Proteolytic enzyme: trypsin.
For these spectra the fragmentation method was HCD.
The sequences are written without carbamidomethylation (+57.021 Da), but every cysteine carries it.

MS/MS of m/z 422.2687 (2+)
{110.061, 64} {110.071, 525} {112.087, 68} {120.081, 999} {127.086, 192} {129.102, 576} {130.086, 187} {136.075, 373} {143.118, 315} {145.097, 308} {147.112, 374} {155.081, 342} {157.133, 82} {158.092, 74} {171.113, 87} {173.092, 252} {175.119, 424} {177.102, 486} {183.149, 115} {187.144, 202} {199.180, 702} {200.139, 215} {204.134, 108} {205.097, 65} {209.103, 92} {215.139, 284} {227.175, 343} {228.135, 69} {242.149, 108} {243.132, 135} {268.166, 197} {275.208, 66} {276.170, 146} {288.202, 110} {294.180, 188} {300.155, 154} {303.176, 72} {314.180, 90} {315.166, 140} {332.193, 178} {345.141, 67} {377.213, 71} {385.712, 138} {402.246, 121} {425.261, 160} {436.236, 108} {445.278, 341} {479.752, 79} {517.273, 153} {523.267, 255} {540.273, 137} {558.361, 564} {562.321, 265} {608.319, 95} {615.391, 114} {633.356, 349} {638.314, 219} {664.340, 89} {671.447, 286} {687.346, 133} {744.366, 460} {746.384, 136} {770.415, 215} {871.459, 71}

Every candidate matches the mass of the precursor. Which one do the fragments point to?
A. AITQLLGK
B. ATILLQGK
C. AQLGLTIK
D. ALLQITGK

It is B, ATILLQGK. The counts of b and y ions that match are 3 for A, 7 for B, 1 for C and 2 for D.

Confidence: 0.99
Assignments: 147.112 y1 | 204.134 y2 | 332.193 y3 | 445.278 y4 | 558.361 y5 | 671.447 y6 | 173.092 b2 | 129.102 y1-H2O | 130.086 y1-NH3 | 314.180 y3-H2O | 315.166 y3-NH3 | 155.081 b2-H2O | 268.166 b3-H2O | 145.097 a2